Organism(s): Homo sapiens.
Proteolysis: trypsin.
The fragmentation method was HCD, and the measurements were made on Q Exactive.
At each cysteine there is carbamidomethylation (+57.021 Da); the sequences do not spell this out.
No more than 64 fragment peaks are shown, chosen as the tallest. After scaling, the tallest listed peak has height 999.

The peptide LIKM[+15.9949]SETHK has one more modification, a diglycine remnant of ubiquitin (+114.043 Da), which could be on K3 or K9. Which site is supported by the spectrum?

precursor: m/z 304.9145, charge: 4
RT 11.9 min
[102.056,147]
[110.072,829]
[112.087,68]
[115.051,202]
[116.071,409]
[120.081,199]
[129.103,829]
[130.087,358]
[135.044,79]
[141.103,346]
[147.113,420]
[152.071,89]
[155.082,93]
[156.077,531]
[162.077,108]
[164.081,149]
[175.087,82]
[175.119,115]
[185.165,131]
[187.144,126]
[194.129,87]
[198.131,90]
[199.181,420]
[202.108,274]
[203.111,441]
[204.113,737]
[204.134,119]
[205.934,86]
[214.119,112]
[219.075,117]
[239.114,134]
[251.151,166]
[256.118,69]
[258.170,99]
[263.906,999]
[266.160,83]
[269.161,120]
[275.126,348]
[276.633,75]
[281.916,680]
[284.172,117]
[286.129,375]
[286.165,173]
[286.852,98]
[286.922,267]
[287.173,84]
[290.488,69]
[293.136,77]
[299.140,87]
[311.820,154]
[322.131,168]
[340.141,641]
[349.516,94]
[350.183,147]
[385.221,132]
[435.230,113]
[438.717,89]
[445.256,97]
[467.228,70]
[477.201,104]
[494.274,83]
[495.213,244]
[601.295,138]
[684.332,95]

The modification is on K3: LIK[+114.0429]M[+15.9949]SETHK. The assignment to K3 agrees with y1 at 147.113, y3 at 385.221 and y5 at 601.295, while the assignment to K9 does not.

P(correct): 99%
Identified fragments:
Imm-E 102.056
Imm-H 110.072
y1-H2O 129.103
y1-NH3 130.087
y1 147.113
a2 199.181
y2-H2O 266.160
y2 284.172
y3 385.221
y5 601.295
y6-CH4SO 684.332